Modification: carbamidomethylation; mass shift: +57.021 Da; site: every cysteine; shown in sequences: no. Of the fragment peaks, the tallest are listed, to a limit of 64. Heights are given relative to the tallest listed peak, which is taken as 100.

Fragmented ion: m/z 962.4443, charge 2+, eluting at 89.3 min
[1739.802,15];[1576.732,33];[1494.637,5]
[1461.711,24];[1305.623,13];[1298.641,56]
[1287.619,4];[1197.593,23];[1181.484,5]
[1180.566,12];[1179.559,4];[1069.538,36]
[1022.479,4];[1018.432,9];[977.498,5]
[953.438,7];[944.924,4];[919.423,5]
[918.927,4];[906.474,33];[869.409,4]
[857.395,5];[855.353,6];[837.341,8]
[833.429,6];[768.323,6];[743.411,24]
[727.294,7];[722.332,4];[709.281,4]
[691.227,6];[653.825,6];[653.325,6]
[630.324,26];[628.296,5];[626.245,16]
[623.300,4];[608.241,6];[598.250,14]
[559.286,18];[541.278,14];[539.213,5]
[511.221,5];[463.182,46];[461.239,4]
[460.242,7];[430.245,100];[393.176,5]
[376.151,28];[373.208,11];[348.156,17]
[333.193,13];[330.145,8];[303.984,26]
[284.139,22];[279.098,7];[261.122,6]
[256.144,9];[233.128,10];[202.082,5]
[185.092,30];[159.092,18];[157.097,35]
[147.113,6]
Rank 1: SPYDYTQYYLAEPWK (confidence 0.99)
PTMs: none
Chemical formula: C93H122N18O27
Theoretical neutral mass: 1922.8727 Da
Precursor mass error: +0.7 ppm
Intensity explained: 84%
Bond coverage: 14 of 14
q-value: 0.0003
Protein: Green-sensitive opsin-1 (opn1mw1, Q9W6A5)
Protein positions: 22-36
Assignments: y3 (430.245), y10 (1298.641), b4 (463.182), y8 (1069.538), a2 (157.097), y7 (906.474), y12 (1576.732), b2 (185.092), int PYD (376.151), y5 (630.324), y11 (1461.711), y6 (743.411), y9 (1197.593), int PW (284.139), y4 (559.286), W immonium (159.092), b3 (348.156), b5 (626.245), y13 (1739.802), y4-H2O (541.278), a5 (598.250), y2 (333.193), y9-NH3 (1180.566), int PY-CO (233.128), int PW-CO (256.144), b7-H2O (837.341), b3-H2O (330.145), prec-H2O++ (953.438), b6 (727.294), int YD (279.098), b5-H2O (608.241), int PYDYTQ (768.323), b7 (855.353), y1 (147.113), int PY (261.122), b12 (1494.637), b9 (1181.484), y14++ iso1 (919.423), int PYDY (539.213), int YTQ (393.176), b6-H2O (709.281), y14++ (918.927)

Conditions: Species of origin: Danio rerio. Recorded for this sample: material: photoreceptor outer segments (retina); genotype: wild type sibling; time: adult, 5 months; extract: sucrose gradient enriched outer segments. Digest: trypsin. Mass spectrometer Q Exactive HF, fragmentation HCD.